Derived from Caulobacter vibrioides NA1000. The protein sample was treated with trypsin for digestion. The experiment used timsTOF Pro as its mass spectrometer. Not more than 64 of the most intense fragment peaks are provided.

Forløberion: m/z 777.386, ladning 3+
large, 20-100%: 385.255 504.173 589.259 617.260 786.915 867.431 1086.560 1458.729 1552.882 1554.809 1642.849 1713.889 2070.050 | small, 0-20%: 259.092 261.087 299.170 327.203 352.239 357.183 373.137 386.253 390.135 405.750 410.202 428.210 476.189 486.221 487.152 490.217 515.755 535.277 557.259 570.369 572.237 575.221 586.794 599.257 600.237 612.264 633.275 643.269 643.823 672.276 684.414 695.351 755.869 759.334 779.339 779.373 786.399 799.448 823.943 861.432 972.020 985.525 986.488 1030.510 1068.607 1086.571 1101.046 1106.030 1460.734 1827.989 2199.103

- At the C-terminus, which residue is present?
  Arginine, written R.

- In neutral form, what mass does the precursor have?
  (m/z − 1.00728) × 3 = 2329.136 Da.

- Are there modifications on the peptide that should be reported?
  No, there is none to report.

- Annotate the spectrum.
  385.255 [y3 +PIR] | 570.369 [y5 +GK] | 684.414 [y6 +N] | 799.448 [y7 +D] | 985.525 [y8 +W] | 1086.571 [y9 +T] | 643.823 [y11++ +AE] | 1458.729 [y13 +AT] | 786.399 [y14++ +L] | 1642.849 [y15 +A] | 1713.889 [y16 +A] | 2070.050 [y19 +ENL] | 2199.103 [y20 +E] | 261.087 [b2 +ME] | 390.135 [b3 +E] | 504.173 [b4 +N] | 617.260 [b5 +L] | 759.334 [b7 +AA] | 535.277 [y9-NH3++] | 1554.809 [y14-NH3] | 487.152 [b4-NH3] | 599.257 [b5-H2O] | 600.237 [b5-NH3] | 259.092 [internal EE] | 299.170 [internal NLA] | 327.203 [internal AALA] | 373.137 [internal EEN] | 428.210 [internal ENLA] | 486.221 [internal EENL]

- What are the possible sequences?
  {"MEENLAALATAETWDNGKPIR": "99%"}